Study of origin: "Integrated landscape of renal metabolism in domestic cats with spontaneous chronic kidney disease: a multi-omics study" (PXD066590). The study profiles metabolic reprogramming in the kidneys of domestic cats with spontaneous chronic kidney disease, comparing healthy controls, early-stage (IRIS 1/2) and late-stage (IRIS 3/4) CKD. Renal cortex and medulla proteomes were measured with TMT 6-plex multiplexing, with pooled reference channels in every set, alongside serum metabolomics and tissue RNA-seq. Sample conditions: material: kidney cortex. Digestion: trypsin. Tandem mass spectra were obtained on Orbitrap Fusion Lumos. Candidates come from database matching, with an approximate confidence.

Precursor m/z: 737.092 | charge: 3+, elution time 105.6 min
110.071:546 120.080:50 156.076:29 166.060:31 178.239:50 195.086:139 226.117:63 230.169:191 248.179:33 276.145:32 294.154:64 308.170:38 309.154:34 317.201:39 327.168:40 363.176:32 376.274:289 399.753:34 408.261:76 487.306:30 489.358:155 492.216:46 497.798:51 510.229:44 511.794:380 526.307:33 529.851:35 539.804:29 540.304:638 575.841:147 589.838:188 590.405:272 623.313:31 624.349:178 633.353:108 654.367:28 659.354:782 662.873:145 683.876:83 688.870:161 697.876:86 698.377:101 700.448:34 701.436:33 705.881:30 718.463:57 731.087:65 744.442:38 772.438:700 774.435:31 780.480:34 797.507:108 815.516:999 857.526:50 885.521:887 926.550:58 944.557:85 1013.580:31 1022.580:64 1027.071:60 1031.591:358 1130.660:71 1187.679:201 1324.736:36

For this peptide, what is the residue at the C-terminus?
The residue is lysine (K).

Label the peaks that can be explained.
y1	376.274
y2	489.358
y3	590.405
y4	718.463
y5	815.516
y5^2+	408.261
y6	944.557
y7	1031.591
y8	1130.660
y9	1187.679
y10	1324.736
y10^2+	662.873
b1	317.201
b3	487.306
b5	659.354
b6	772.438
b7	885.521
b8	1022.580
b8^2+	511.794
b9^2+	540.304
b10^2+	589.838
b11^2+	633.353
b12^2+	697.876
y4-18	700.448
y4-17	701.436
y5-18	797.507
y6-18	926.550
y7-18	1013.580
b11-18^2+	624.349
b12-18^2+	688.870
a6	744.442
a7	857.526
precursor-18^3+	731.087
HG internal	195.086
PQ internal	226.117
HGV internal	294.154
IHG internal	308.170
PQT-18 internal	309.154
PQT internal	327.168
immonium H	110.071
tag ion	230.169
b12^2+ iso1	698.377

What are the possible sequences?
(+229.16)-SLGGDIIHGVSEPQTLK(+229.16), probability 0.99

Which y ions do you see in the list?
y1, y2, y3, y4, y5, y6, y7, y8, y9 and y10.

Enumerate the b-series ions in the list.
b1, b3, b5, b6, b7, b8, b9, b10, b11 and b12.

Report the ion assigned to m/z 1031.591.
The m/z 1031.591 peak is y7, meaning the last 7 residues (SEPQTLK), charge 1+.

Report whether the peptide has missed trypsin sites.
The peptide contains none.